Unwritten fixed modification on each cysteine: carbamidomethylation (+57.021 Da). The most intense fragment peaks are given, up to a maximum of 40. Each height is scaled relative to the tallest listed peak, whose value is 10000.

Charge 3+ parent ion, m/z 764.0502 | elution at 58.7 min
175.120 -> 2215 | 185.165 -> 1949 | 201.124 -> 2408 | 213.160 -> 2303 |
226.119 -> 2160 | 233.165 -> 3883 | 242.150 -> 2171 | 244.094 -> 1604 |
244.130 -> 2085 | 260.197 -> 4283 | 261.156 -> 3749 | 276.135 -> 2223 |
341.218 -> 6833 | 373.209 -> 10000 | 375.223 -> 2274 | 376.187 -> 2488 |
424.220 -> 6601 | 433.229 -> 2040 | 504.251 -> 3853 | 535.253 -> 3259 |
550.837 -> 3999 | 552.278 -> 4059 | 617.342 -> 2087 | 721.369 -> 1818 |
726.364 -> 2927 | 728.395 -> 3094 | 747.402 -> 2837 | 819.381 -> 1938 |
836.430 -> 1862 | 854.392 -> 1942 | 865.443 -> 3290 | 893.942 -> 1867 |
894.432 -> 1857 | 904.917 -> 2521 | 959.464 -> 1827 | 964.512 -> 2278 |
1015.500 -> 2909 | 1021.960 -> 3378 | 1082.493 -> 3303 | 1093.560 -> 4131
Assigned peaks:
mz,ion
226.12,internal QP
233.17,a2
242.15,internal LQ
244.13,b4-NH3²⁺
261.16,b2
373.21,y3
376.19,b3
424.22,y7-H2O²⁺
433.23,y7²⁺
728.40,y6
836.43,y15²⁺
865.44,y7
893.94,y16²⁺
959.46,b17²⁺
964.51,y8
1015.50,y18²⁺
1093.56,y9
Sequences that fit:
- IFDKN[Deamidated]STFGSVEVHNLQPEK (90%)
Theoretical neutral mass: 2289.1277 Da; Bond coverage: 9 of 19; Source protein: ADP-ribosyl cyclase/cyclic ADP-ribose hydrolase 1 (CD38, P28907); Protein positions: 215-234

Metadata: The origin of the sample is Homo sapiens. Experimental condition: material: lung tissue; clinical group: adjacent non-malignant lung tissue; method: nanoLC-MS/MS, Q Exactive Plus, data-dependent, label-free. The digestion used trypsin. Fragmentation method: HCD.